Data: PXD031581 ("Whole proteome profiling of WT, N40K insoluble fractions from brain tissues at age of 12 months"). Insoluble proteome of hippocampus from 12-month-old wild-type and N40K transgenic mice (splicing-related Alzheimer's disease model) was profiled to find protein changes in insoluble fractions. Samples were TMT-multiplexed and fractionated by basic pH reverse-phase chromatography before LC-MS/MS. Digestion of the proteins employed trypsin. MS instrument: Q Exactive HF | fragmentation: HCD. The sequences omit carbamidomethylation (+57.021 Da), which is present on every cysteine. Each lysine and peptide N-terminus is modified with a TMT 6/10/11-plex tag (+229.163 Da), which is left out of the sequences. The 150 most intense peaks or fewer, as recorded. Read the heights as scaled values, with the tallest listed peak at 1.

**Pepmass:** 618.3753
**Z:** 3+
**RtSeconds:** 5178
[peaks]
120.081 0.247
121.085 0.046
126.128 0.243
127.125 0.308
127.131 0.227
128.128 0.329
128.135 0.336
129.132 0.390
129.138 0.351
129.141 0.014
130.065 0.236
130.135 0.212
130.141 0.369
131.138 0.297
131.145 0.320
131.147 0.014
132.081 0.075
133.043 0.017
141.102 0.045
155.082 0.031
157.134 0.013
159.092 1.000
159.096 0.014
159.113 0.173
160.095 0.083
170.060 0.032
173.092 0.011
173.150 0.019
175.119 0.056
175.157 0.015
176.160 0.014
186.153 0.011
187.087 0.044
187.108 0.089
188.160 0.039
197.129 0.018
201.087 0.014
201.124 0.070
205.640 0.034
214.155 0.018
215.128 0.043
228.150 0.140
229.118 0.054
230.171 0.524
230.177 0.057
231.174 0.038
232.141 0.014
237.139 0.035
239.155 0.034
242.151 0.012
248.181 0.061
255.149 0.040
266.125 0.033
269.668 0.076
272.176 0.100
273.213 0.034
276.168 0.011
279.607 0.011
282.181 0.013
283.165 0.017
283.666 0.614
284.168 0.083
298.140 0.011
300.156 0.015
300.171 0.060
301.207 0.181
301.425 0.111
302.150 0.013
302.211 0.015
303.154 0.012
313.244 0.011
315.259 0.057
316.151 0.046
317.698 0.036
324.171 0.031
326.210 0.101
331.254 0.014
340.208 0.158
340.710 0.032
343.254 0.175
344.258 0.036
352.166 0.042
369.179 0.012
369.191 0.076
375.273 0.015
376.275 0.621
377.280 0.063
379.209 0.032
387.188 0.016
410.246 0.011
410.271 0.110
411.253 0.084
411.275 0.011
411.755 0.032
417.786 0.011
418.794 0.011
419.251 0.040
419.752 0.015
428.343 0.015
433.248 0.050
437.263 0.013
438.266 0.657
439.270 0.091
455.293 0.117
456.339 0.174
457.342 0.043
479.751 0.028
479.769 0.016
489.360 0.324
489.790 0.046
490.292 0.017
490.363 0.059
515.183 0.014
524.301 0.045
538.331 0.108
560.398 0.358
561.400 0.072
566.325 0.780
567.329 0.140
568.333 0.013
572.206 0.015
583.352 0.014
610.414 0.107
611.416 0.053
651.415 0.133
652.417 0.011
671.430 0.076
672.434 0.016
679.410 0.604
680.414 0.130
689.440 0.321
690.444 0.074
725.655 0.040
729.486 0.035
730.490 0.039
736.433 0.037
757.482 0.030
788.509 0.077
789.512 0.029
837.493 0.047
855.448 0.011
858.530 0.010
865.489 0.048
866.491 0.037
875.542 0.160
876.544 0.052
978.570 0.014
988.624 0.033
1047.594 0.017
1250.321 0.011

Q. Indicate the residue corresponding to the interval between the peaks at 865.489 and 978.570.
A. Measured gap 113.081 versus residue mass 113.084: a match to leucine or isoleucine (L/I).

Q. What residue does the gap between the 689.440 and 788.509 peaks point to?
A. The spacing comes out at 99.069. That corresponds to valine (V), residue mass 99.068.

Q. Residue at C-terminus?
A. That is lysine (K).

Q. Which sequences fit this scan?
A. AHQLWLSVEALK (prob. 0.99)

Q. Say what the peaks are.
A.
126.128	reporter ion
127.125	reporter ion
127.131	reporter ion
128.128	reporter ion
128.135	reporter ion
129.132	reporter ion
129.138	reporter ion
129.141	reporter ion
130.135	reporter ion
130.141	reporter ion
131.138	reporter ion
131.145	reporter ion
131.147	reporter ion
159.092	imm. W
159.113	internal SV-CO
160.095	imm. W 13C
173.092	internal EA-CO
187.108	internal SV
201.087	internal EA
201.124	internal LS
214.155	internal QL-CO
229.118	internal VE
230.171	whole tag
231.174	whole tag 13C
242.151	internal QL
266.125	internal HQ
272.176	internal LW-CO
273.213	a(1)+
283.666	b(3)++
284.168	b(3)++ 13C
298.140	internal SVE-H2O
300.156	internal VEA
300.171	internal LW
301.207	b(1)+
302.211	b(1)+ 13C
316.151	internal SVE
340.208	b(4)++
340.710	b(4)++ 13C
376.275	y(1)+
377.280	y(1)+ 13C
379.209	internal HQL
387.188	internal SVEA
410.271	a(2)+
411.275	a(2)+ 13C
433.248	b(5)++
438.266	b(2)+
439.270	b(2)+ 13C
489.360	y(2)+
489.790	b(6)++
490.292	b(6)++ 13C
490.363	y(2)+ 13C
524.301	b(7)-H2O++
538.331	a(3)+
560.398	y(3)+
561.400	y(3)+ 13C
566.325	b(3)+
567.329	b(3)+ 13C
568.333	b(3)+ 13C2
651.415	a(4)+
652.417	a(4)+ 13C
671.430	y(4)-H2O+
672.434	y(4)-H2O+ 13C
679.410	b(4)+
680.414	b(4)+ 13C
689.440	y(4)+
690.444	y(4)+ 13C
788.509	y(5)+
789.512	y(5)+ 13C
837.493	a(5)+
865.489	b(5)+
866.491	b(5)+ 13C
875.542	y(6)+
876.544	y(6)+ 13C
978.570	b(6)+
988.624	y(7)+
1047.594	b(7)-H2O+

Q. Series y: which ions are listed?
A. y1, y2, y3, y4, y5, y6 and y7.